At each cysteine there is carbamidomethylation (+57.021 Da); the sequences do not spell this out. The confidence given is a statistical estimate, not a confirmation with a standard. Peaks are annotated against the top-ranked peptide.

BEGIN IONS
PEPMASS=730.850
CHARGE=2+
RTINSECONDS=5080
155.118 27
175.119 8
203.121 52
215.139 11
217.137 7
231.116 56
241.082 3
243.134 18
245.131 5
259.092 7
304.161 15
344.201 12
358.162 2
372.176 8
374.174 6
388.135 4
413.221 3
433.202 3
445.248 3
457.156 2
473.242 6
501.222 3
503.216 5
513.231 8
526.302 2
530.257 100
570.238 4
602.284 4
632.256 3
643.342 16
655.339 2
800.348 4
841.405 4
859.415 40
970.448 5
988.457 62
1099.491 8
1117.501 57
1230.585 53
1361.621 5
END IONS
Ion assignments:
| m/z | ion |
|---|---|
| 175.119 | y1 +R |
| 304.161 | y2 +E |
| 433.202 | y3 +E |
| 530.257 | y4 +P |
| 643.342 | y5 +I |
| 859.415 | y7 +ES |
| 988.457 | y8 +E |
| 1117.501 | y9 +E |
| 1230.585 | y10 +L |
| 1361.621 | y11 +M |
| 231.116 | b2 +VM |
| 344.201 | b3 +L |
| 473.242 | b4 +E |
| 602.284 | b5 +E |
| 513.231 | y4-NH3 |
| 841.405 | y7-H2O |
| 970.448 | y8-H2O |
| 1099.491 | y9-H2O |
| 800.348 | b7-H2O |
| 203.121 | a2 |
| 445.248 | a4 |
| 215.139 | int LE-CO |
| 217.137 | int ML-CO |
| 241.082 | int EE-H2O |
| 243.134 | int LE |
| 245.131 | int ML |
| 259.092 | int EE |
| 372.176 | int LEE |
| 374.174 | int MLE |
| 388.135 | int EEE |
| 501.222 | int LEEE |
| 503.216 | int MLEE |
Leading candidate: VMLEEESIPEER
Probability correct: 99%
PTMs: none
Bonds covered: 10 of 11
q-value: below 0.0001
Protein's organism: Aquifex aeolicus
Observed mass: 1459.685 Da

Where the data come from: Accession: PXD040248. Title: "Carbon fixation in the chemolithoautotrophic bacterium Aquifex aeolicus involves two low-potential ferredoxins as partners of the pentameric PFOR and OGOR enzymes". The analysed material came from Aquifex aeolicus. Sample details: strain: VF5; material: cells; medium: SME mineral medium with thiosulfate under H2/CO2; time: late exponential phase; extract: total protein extract (5% SDS), S-Trap digestion. Proteolytic enzyme: trypsin. Acquisition: HCD on Q Exactive.